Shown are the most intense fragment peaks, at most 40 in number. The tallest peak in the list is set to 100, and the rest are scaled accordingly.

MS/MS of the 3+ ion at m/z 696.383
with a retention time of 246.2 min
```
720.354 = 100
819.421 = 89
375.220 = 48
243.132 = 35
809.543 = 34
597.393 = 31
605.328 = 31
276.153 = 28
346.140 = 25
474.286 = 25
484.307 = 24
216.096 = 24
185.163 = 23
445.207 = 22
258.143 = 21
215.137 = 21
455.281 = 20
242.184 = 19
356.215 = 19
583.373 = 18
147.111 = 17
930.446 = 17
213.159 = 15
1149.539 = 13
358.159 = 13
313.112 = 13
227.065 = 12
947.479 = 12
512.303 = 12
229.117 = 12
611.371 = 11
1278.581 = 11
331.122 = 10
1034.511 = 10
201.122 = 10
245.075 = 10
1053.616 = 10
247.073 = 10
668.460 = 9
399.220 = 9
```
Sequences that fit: {"LKLEIVIEDSQVDMVVEK": "near certain"}
Modifications: none
Explained intensity: 93%
Cleavages seen: 14 of 17
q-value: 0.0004
Neutral mass: 2086.127 Da
Residues the ladder does not order: L1-K2, L3-E4, V6-I7
Marked peaks: y1 147.111, IV-CO internal 185.163, VE-CO internal 201.122, IV internal 213.159, LE-CO internal 215.137, SQ internal 216.096, ED-H2O internal 227.065, VE internal 229.117, b2 242.184, LE internal 243.132, ED internal 245.075, DM internal 247.073, y2-H2O 258.143, y2 276.153, DSQ-H2O internal 313.112, DSQ internal 331.122, VDM internal 346.140, LEI internal 356.215, IED internal 358.159, y3 375.220, VDMV internal 445.207, LEIV internal 455.281, y4 474.286, b4 484.307, b5 597.393, y5 605.328, y6 720.354, b7 809.543, y7 819.421, y8-NH3 930.446, y8 947.479, y9 1034.511, b9 1053.616, y10 1149.539, y11 1278.581

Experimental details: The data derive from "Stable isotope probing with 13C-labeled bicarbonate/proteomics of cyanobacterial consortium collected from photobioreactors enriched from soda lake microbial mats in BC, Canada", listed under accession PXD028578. This one is from Phormidium sp. OSCR. The sample was digested using trypsin. MS/MS on Q Exactive, fragmentation by HCD.